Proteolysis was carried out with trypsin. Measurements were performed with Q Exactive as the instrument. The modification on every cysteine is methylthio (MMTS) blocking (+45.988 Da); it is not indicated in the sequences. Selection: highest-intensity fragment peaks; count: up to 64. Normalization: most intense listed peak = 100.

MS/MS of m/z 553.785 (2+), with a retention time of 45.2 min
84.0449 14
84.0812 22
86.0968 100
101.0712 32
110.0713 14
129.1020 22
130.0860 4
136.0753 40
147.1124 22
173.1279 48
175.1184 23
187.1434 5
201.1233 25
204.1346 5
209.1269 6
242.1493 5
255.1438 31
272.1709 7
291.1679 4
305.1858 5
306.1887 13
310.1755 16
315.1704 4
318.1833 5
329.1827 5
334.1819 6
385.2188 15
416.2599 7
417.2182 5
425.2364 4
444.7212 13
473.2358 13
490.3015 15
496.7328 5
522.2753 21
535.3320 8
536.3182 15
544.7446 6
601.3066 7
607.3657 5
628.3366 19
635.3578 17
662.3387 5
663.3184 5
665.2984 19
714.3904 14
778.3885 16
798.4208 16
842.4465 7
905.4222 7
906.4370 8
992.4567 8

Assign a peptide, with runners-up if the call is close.
* SLQITM(ox)NQR - high

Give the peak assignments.
175.1184: y1
417.2182: y3
665.2984: y5
778.3885: y6
906.4370: y7
201.1233: b2
329.1827: b3
601.3066: y5-CH4SO
714.3904: y6-CH4SO
842.4465: y7-CH4SO
444.7212: y7-H2O 2+
425.2364: b4-NH3
173.1279: a2
84.0449: imm. Q-NH3
86.0968: imm. L/I
101.0712: imm. Q
Probable second peptide in the scan: RLDHIYYK, 2+, precursor 554.30. Ions: y1 147.1124, y2 310.1755, b3 385.2188, y3 473.2358, b4 522.2753, b5 635.3578, b6 798.4208